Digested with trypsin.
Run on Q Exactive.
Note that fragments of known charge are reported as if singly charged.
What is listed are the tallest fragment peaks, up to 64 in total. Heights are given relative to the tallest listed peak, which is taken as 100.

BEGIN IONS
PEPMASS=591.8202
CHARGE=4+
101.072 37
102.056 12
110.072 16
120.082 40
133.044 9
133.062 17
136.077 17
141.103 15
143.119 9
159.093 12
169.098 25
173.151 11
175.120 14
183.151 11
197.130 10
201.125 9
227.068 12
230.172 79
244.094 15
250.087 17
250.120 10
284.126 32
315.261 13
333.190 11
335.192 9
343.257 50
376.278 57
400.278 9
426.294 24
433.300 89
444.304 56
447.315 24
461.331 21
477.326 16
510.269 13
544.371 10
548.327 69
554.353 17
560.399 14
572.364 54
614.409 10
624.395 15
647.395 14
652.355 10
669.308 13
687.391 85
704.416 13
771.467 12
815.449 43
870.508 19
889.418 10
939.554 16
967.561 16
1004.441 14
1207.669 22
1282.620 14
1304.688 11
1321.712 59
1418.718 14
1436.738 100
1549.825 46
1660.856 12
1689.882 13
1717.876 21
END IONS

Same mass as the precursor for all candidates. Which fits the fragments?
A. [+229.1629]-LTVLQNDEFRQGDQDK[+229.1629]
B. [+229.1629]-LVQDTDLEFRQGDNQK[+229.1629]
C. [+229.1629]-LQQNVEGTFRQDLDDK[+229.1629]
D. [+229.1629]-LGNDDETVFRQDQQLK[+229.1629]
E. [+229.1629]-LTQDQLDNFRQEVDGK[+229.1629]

E. Per candidate, the matched b and y ions number 3 for A, 2 for B, 2 for C, 3 for D and 14 for E.

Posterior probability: 0.99
Assignments: Imm-Q 101.072, Imm-E 102.056, Imm-F 120.082, cleaved tag 230.172, QD internal 244.094, a1 315.261, b1 343.257, y1 376.278, b2-H2O 426.294, y2 433.300, b2 444.304, a3 544.371, y3 548.327, b3-H2O 554.353, b3 572.364, y4 647.395, y9-H2O^2+ 652.355, b4 687.391, b5 815.449, y8 1207.669, y9 1321.712, y10-H2O 1418.718, y10 1436.738, y11 1549.825, y12-NH3 1660.856, a12 1689.882, b12 1717.876